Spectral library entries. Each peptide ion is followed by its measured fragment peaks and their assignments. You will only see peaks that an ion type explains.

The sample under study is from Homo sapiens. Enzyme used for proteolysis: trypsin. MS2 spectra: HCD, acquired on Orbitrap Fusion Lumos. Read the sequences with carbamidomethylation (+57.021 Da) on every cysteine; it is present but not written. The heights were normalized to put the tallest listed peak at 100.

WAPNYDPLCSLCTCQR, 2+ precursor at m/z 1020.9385
136.076 3 immonium Y
159.092 2 immonium W
175.119 6 y1
183.149 2 int PL-CO
184.108 4 int PN-CO
211.144 2 int PL
212.103 32 int PN
230.129 4 a2
250.118 2 int NY-CO
258.123 4 b2
278.114 4 int NY
303.178 2 y2
371.174 3 int PLC
375.166 12 int PNY
393.140 4 int NYD
463.208 4 y3
490.194 42 int PNYD
564.256 6 y4
647.789 8 y10++
700.329 2 int PNYDPL
724.287 12 y5
837.371 7 y6
883.870 3 y14-NH3++
892.382 10 y14++
924.403 19 y7
1084.434 21 y8
1197.519 7 y9
1277.547 4 y10-NH3
1294.571 100 y10
1392.568 2 y11-NH3
1409.598 17 y11
1572.659 7 y12
1686.694 3 y13
1783.754 4 y14
Reliability: confident, 99%

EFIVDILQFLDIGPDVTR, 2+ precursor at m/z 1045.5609
120.081 39 immonium F
175.119 43 y1
201.123 17 int VT
242.150 12 int LQ
249.123 34 a2
259.107 16 b2-H2O
276.166 15 y2
277.118 66 b2
328.188 29 int IVD
372.192 27 b3-H2O
375.235 34 y3
390.203 45 b3
471.259 13 b4-H2O
475.254 14 int FIVD
586.287 25 b5-H2O
587.315 34 y5
604.300 27 b5
627.307 13 y6-NH3
644.336 100 y6
717.381 27 b6
757.421 86 y7
872.448 69 y8
985.532 52 y9
1132.599 68 y10
1242.648 23 y11-H2O
1243.636 30 y11-NH3
1260.660 54 y11
1373.743 73 y12
1486.829 19 y13
1601.853 34 y14
1700.919 18 y15
Reliability: confident, 99%